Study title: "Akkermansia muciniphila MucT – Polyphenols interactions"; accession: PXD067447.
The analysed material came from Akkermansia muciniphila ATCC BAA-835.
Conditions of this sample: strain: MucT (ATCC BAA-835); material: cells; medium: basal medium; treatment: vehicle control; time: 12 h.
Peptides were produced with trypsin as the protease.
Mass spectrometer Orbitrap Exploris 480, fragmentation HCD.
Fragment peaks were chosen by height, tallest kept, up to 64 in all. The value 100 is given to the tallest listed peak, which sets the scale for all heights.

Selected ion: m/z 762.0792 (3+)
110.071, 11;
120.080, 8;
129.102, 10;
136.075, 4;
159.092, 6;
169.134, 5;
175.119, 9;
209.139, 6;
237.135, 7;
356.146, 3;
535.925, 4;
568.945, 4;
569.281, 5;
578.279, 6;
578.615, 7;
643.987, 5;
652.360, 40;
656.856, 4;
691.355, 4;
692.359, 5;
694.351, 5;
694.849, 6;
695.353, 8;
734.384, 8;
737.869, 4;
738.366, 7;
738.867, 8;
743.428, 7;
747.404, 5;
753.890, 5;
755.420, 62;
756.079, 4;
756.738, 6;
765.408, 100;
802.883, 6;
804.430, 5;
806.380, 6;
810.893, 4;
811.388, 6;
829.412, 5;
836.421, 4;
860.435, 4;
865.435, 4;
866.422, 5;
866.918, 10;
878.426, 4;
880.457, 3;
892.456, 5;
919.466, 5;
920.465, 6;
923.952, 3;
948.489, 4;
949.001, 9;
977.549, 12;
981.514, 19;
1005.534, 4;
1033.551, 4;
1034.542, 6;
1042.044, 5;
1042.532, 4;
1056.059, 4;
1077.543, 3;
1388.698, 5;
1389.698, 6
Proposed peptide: LAWIRDPELRTETAWGLTR (confidence 90%)
PTMs: none
Molecular formula: C103H162N30O29
Theoretical neutral mass: 2283.2124 Da
Explained intensity: 48%
Cleavages seen: 5 of 18
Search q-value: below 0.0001
Protein: Tetratricopeptide TPR_2 repeat protein (Amuc_1716, B2UMH8)
Organism: Akkermansia muciniphila
Measured neutral mass: 2283.216 Da
Order not fixed by the main ion series: L1-D6, P7-E8, L9-E12, T13-G16, L17-T18
What each peak is: 159.092: immonium W | 175.119: y1 | 652.360: y11²⁺ | 755.420: b6 | 756.079: p-H2O³⁺ | 765.408: y13²⁺ | 804.430: y7 | 892.456: y15-NH3²⁺ | 948.489: b16²⁺ | 949.001: y16-NH3²⁺ | 981.514: b8 | 1042.044: y17-NH3²⁺